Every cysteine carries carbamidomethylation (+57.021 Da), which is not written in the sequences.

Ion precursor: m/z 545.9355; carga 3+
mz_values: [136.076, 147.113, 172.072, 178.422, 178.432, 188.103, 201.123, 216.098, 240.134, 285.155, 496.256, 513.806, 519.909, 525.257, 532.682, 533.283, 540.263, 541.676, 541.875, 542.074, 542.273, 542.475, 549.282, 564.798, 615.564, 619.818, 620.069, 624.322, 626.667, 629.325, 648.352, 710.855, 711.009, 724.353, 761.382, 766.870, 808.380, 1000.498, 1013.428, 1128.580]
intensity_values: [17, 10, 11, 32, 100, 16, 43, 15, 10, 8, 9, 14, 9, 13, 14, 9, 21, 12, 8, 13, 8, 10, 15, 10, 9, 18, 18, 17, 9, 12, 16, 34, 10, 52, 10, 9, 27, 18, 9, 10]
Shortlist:
- NTYEKYLGEEYVK - 99%
Mods: none; Elemental formula: C75H110N16O25; Intensity explained: 32%; Backbone bonds with an ion: 7 of 12; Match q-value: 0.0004; Species: Homo sapiens; Precursor neutral mass: 1634.785 Da
Annotation: 724.353 = y6, 710.855 = y11++, 540.263 = precursor-NH3+++, 1000.498 = y8, 136.076 = Y immonium, 188.103 = a2, 216.098 = b2, 629.325 = y10++, 147.113 = y1, 564.798 = y9++, 1128.580 = y9, 761.382 = y12++

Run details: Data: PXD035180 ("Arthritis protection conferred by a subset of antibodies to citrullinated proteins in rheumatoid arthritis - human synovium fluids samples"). The sample derives from Homo sapiens. Experimental condition: material: synovial fluid, immunoprecipitated; clinical group: rheumatoid arthritis. Digestion: trypsin. Instrument used: Orbitrap Fusion Lumos. Fragmentation used: HCD.